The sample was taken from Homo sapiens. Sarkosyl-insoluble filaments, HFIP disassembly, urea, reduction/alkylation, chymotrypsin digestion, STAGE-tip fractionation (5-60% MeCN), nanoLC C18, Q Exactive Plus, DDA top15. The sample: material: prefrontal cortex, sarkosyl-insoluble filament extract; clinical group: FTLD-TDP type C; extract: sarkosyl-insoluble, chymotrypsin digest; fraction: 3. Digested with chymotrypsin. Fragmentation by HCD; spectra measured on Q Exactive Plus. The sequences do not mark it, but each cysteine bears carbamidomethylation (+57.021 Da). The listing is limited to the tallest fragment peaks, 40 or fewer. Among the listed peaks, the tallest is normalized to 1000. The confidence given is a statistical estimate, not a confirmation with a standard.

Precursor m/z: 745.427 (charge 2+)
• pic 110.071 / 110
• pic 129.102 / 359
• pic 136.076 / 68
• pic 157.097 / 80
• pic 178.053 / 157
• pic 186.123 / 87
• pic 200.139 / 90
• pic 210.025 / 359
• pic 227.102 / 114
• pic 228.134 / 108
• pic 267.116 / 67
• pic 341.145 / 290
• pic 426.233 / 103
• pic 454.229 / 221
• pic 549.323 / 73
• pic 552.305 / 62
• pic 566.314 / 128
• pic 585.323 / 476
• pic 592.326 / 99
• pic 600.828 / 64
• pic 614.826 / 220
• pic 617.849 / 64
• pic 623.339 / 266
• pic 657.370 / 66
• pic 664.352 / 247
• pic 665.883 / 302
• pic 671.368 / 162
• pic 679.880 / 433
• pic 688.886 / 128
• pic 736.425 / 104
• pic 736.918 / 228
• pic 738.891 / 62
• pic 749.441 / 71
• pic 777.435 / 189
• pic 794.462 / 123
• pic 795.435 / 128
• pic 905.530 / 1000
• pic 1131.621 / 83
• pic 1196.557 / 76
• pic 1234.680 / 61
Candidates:
1. GVVHRDLKPENLL	85%
2. GVVHRDLKPENIL	15%
Leucine and isoleucine cannot be told apart here.
Modified residues: none | Explained intensity: 73% | Order taken from the database: G1-V2, H4-R5, P9-E10
Interpreted peaks for the leading candidate: 110.07: imm. H, 129.10: a(2), 157.10: b(2), 200.14: NL-CO internal, 227.10: PE internal, 228.13: NL internal, 341.15: PEN internal, 454.23: PENL internal, 549.32: b(5), 566.31: b(10)^2, 585.32: y(5), 614.83: b(11)-NH3^2, 617.85: y(10)^2, 623.34: b(11)^2, 664.35: b(6), 671.37: b(12)-NH3^2, 679.88: b(12)^2, 736.43: precursor-H2O^2, 736.92: precursor-NH3^2, 749.44: a(7), 777.44: b(7), 905.53: b(8), 1131.62: b(10), 1234.68: y(10)